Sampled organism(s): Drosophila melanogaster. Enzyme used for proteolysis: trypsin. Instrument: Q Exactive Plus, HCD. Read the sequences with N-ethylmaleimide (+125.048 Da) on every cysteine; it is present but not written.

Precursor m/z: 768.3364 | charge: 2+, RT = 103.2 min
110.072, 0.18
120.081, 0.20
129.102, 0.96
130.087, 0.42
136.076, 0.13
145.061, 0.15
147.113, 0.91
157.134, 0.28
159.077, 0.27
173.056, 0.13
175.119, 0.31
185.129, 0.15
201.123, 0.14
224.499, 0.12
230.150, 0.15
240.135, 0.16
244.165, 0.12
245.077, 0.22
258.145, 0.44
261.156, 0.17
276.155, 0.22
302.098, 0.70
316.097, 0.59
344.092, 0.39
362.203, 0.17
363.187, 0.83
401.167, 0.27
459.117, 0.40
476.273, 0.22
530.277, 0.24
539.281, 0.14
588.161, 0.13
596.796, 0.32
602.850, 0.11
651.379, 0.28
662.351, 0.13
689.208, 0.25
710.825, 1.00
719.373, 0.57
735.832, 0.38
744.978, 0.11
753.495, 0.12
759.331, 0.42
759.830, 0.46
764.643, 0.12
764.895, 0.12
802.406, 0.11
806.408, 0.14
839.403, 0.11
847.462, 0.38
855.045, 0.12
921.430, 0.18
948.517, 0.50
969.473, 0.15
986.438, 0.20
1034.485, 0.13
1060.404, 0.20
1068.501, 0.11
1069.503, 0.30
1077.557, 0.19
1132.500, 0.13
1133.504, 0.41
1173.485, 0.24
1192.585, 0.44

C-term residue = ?
K, that is, lysine.

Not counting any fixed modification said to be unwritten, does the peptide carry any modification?
No, none to report.

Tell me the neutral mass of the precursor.
1534.658 Da [(m/z − 1.00728) × 2].

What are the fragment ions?
147.113: y_1, 276.155: y_2, 363.187: y_3, 476.273: y_4, 662.351: y_5, 719.373: y_6, 847.462: y_7, 948.517: y_8, 1077.557: y_9, 539.281: y_9++, 1192.585: y_10, 596.796: y_10++, 710.825: y_11++, 344.092: b_2, 459.117: b_3, 588.161: b_4, 689.208: b_5, 1060.404: b_8, 1173.485: b_9, 129.102: y_1-H2O, 130.087: y_1-NH3, 258.145: y_2-H2O, 530.277: y_9-H2O++, 316.097: a_2, 759.331: precursor-H2O++, 759.830: precursor-NH3++, 201.123: int IS, 230.150: int TK, 245.077: int DE

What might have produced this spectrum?
DCDETKGWISEK
Estimated confidence: 0.99
Could also be: none

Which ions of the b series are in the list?
b2, b3, b4, b5, b8 and b9.

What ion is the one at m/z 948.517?
Assignment for m/z 948.517: y_8, i.e. the last 8 residues (TKGWISEK), charge 1+.

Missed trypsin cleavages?
The enzyme failed to cut after K6, giving a count of 1.